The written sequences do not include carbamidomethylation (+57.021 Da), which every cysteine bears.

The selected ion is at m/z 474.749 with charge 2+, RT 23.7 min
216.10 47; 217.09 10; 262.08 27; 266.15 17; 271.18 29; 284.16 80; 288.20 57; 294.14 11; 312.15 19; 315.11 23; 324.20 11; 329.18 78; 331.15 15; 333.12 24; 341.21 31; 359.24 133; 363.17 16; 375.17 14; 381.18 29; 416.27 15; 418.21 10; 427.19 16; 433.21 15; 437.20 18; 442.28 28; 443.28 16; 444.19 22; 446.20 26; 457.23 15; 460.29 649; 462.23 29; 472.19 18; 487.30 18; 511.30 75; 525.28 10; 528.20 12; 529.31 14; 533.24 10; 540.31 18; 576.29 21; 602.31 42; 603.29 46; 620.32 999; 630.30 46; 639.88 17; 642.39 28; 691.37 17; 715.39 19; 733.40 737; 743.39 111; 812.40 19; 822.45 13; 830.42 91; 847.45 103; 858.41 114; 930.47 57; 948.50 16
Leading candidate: TNLCTAIR (secure)
Explained intensity: 76%
Cleavages seen: 6 of 7
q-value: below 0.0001
Protein match: S-(hydroxymethyl)glutathione dehydrogenase (CCNA_02601, A0A0H3CCJ0)
Taxon: Caulobacter vibrioides
Peak assignments:
216.10 47 <b2>; 217.09 10 <unknown>; 262.08 27 <internal CT>; 266.15 17 <unknown>; 271.18 29 <y2-NH3>; 284.16 80 <unknown>; 288.20 57 <y2>; 294.14 11 <unknown>; 312.15 19 <b3-NH3>; 315.11 23 <internal CTA-H2O>; 324.20 11 <unknown>; 329.18 78 <b3>; 331.15 15 <unknown>; 333.12 24 <internal CTA>; 341.21 31 <unknown>; 359.24 133 <y3>; 363.17 16 <unknown>; 375.17 14 <internal LCT>; 381.18 29 <unknown>; 416.27 15 <unknown>; 418.21 10 <unknown>; 427.19 16 <unknown>; 433.21 15 <unknown>; 437.20 18 <unknown>; 442.28 28 <y4-H2O>; 443.28 16 <unknown>; 444.19 22 <unknown>; 446.20 26 <internal LCTA>; 457.23 15 <unknown>; 460.29 649 <y4>; 462.23 29 <unknown>; 472.19 18 <b4-NH3>; 487.30 18 <unknown>; 511.30 75 <unknown>; 525.28 10 <unknown>; 528.20 12 <unknown>; 529.31 14 <unknown>; 533.24 10 <unknown>; 540.31 18 <unknown>; 576.29 21 <unknown>; 602.31 42 <y5-H2O>; 603.29 46 <y5-NH3>; 620.32 999 <y5>; 630.30 46 <unknown>; 639.88 17 <unknown>; 642.39 28 <unknown>; 691.37 17 <unknown>; 715.39 19 <y6-H2O>; 733.40 737 <y6>; 743.39 111 <unknown>; 812.40 19 <unknown>; 822.45 13 <unknown>; 830.42 91 <y7-NH3>; 847.45 103 <y7>; 858.41 114 <unknown>; 930.47 57 <unknown>; 948.50 16 <unknown>

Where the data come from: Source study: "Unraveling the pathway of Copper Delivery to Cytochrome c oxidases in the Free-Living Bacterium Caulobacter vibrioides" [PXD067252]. Taxon: Caulobacter vibrioides NA1000. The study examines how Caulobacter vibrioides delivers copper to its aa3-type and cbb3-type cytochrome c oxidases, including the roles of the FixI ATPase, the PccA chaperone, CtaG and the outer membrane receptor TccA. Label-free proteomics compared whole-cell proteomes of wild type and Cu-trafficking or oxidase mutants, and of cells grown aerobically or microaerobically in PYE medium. Sample conditions: strain: NA1000; material: whole cells. Proteins were digested with trypsin. Note that the instrument was timsTOF Pro.